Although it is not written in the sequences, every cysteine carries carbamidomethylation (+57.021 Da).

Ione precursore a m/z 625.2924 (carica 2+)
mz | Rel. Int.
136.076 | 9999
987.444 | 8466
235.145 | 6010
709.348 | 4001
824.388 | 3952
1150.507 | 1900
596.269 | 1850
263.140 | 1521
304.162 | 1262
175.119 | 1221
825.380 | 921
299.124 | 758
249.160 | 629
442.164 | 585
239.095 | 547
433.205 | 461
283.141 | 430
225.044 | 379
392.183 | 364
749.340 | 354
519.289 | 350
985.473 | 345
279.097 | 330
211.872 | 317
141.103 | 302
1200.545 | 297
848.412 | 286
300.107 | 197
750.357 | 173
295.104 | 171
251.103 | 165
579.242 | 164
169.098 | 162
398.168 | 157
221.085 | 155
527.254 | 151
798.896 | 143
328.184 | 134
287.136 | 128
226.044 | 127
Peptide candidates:
* VYYDLYEER, probability 99%
Error: +3.2 ppm
Matched intensity: 85%
Protein match: 2-oxoglutarate dehydrogenase E1 component (sucA, Q57AX5)
Protein positions: 894-902
Organism: Brucella abortus
Fragment matches:
y1 +R 175.12
y2 +E 304.16
y3 +E 433.21
y4 +Y 596.27
y5 +L 709.35
y6 +D 824.39
y7 +Y 987.44
y8 +Y 1150.51
b2 +VY 263.14
y2-17 287.14
y4-17 579.24
a2 235.15
int. YD-28 251.10
int. YD 279.10
int. YDL 392.18
int. YYD 442.16
Imm-Y 136.08
Probably co-isolated: YLPANISQHVDDVTGSR, 3+, precursor 624.65. Ions: y5 519.29, y7 749.34, y8 848.41, y9 985.47

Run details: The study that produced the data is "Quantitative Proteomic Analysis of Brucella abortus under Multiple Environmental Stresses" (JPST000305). The sample under study is from Brucella abortus. Experimental condition: strain: 104-M; material: cells. Proteins were digested with trypsin. Instrument | Q Exactive.